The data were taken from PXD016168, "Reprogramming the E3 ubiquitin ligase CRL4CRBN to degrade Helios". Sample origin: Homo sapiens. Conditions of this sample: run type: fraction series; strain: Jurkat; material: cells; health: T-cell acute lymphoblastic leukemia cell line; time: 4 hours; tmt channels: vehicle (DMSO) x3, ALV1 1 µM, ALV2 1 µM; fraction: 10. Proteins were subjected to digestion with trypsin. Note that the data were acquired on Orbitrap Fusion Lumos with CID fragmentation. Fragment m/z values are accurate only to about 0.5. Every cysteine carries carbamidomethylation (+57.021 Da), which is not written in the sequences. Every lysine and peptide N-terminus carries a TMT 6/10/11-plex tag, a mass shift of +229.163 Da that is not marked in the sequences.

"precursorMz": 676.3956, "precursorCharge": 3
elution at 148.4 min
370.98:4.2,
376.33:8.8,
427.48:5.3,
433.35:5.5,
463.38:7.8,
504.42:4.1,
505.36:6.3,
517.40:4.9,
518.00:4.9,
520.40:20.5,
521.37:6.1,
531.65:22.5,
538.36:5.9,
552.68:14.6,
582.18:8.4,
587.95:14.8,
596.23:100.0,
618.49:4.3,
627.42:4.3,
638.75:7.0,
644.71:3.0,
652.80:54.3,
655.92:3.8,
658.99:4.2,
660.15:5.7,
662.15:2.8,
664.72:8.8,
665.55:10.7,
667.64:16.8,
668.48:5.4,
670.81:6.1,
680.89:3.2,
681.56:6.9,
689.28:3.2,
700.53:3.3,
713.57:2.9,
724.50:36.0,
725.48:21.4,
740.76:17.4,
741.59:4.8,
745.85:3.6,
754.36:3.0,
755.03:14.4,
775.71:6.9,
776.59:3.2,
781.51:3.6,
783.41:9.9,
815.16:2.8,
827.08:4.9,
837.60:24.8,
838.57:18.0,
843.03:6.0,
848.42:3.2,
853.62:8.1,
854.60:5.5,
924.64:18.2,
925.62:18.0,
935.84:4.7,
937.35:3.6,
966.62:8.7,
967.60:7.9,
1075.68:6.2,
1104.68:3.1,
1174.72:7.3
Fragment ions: 376.33: y1, 463.38: y2, 520.40: y3, 521.37: y3 13C, 531.65: b9^2, 538.36: b4-18, 552.68: y8^2, 587.95: y9^2, 596.23: b10^2, 627.42: b5, 652.80: b11^2, 667.64: y4, 668.48: y4 13C, 724.50: y5, 725.48: y5 13C, 783.41: b14^2, 837.60: y6, 853.62: b7, 854.60: b7 13C, 924.64: b8, 966.62: y7, 1174.72: y9
Candidates: {"AGPTALLAHEIGFGSK": "99%"}
Modifications: only the fixed ones; Theoretical neutral mass: 2026.1617 Da; Precursor mass error: +1.6 ppm; Matched intensity: 62%; Bond coverage: 10 of 15; From protein: Parkinson disease protein 7 (PARK7, Q99497); Protein positions: 107-122; Taxon: Homo sapiens; Observed mass: 2026.165 Da; Residues whose order the peaks leave open: A1-A5